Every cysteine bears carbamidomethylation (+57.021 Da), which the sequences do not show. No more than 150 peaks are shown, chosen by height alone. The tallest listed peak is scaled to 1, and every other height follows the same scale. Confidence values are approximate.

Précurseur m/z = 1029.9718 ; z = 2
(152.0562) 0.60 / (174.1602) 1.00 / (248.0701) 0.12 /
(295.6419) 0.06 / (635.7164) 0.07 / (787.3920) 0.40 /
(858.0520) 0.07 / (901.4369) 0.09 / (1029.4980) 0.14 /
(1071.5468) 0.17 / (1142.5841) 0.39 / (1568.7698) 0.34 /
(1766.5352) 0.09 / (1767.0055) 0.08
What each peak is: y7 (787.39) | y8 (901.44) | y10 (1071.55) | y11 (1142.58) | y15 (1568.77) | b2 (248.07)
Potential peptides:
1. SCENPESLAGLNPSDAELR (0.90)
Formula: C83H135N25O34S | Precursor error: -1.6 ppm | Explained intensity: 42% | Backbone bonds with an ion: 6 of 18 | Source protein: ATP-dependent RNA helicase A (rha-1, Q22307) | Neutral mass: 2057.929 Da

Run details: Taxon: Caenorhabditis elegans. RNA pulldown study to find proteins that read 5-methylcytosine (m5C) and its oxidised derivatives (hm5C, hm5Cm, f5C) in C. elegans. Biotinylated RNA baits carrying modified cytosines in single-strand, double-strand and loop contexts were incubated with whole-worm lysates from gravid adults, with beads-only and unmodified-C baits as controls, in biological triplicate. The sample: material: whole worm lysate, RNA bait pulldown; time: gravid adult; medium: NGM plates with E. coli HB101. The proteins were cleaved with trypsin. Measured on Q Exactive. The software merged each recognised isotope cluster into one peak at charge 1.